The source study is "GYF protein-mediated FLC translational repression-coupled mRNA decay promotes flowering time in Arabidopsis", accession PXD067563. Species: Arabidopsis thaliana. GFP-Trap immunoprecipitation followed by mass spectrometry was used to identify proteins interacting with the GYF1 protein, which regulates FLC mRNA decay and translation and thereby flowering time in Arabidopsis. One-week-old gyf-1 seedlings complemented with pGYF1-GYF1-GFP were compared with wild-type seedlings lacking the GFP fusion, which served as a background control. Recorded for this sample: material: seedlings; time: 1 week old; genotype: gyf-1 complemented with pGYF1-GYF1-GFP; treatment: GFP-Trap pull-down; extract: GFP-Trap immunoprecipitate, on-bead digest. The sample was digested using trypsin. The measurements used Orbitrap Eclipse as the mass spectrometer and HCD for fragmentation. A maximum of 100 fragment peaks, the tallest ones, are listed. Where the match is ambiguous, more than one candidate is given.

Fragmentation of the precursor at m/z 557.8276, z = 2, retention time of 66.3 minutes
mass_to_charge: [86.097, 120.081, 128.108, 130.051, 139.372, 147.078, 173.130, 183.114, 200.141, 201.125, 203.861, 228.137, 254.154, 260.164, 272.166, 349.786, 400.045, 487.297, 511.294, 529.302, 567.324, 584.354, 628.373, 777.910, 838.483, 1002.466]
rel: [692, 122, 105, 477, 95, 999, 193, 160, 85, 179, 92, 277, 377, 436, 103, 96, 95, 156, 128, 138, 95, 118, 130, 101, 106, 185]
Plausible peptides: {"VTALSGVLNLQ": "99%"}
Chemical formula: C49H87N13O16; Matched intensity: 81%
Peak assignments: [(86.097, "Imm-L/I"), (130.051, "y1-NH3"), (147.078, "y1"), (173.130, "a2"), (183.114, "b2-H2O"), (200.141, "internal LN-CO"), (201.125, "b2"), (228.137, "internal LN"), (254.154, "b3-H2O"), (260.164, "y2"), (272.166, "b3"), (487.297, "y4"), (511.294, "b6-H2O"), (529.302, "b6"), (628.373, "b7"), (838.483, "b9-NH3")]